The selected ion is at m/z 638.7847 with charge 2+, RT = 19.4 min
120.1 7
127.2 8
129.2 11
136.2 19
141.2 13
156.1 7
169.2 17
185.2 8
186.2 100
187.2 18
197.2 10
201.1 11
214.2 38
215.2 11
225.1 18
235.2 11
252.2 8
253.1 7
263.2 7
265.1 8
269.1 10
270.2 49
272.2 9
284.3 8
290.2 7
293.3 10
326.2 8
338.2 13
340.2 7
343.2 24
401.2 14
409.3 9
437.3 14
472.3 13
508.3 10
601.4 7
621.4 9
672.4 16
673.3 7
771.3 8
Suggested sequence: NVEYVAEAMHN, almost certain
Formula: C54H81N15O19S; Matched intensity: 54%; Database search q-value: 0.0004; Species: Apis mellifera; Observed mass: 1275.555 Da
Identified fragments:
120.1 7 unassigned
127.2 8 unassigned
129.2 11 unassigned
136.2 19 imm. Y
141.2 13 unassigned
156.1 7 unassigned
169.2 17 unassigned
185.2 8 unassigned
186.2 100 a2
187.2 18 unassigned
197.2 10 b2-NH3
201.1 11 unassigned
214.2 38 b2
215.2 11 unassigned
225.1 18 unassigned
235.2 11 unassigned
252.2 8 y2-H2O
253.1 7 unassigned
263.2 7 unassigned
265.1 8 unassigned
269.1 10 unassigned
270.2 49 y2
272.2 9 unassigned
284.3 8 unassigned
290.2 7 unassigned
293.3 10 unassigned
326.2 8 b3-NH3
338.2 13 unassigned
340.2 7 unassigned
343.2 24 b3
401.2 14 y3
409.3 9 unassigned
437.3 14 unassigned
472.3 13 y4
508.3 10 unassigned
601.4 7 y5
621.4 9 unassigned
672.4 16 y6
673.3 7 y6 isotope
771.3 8 y7

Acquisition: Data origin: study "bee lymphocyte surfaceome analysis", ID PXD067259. organism=Apis mellifera. Sample conditions: material: hemocytes; extract: cell-surface tryptic shaving peptides. Digested with trypsin. The measurements used Orbitrap Exploris 240 as the mass spectrometer and HCD for fragmentation. Low-resolution MS/MS; allow 0.5 m/z on fragment masses.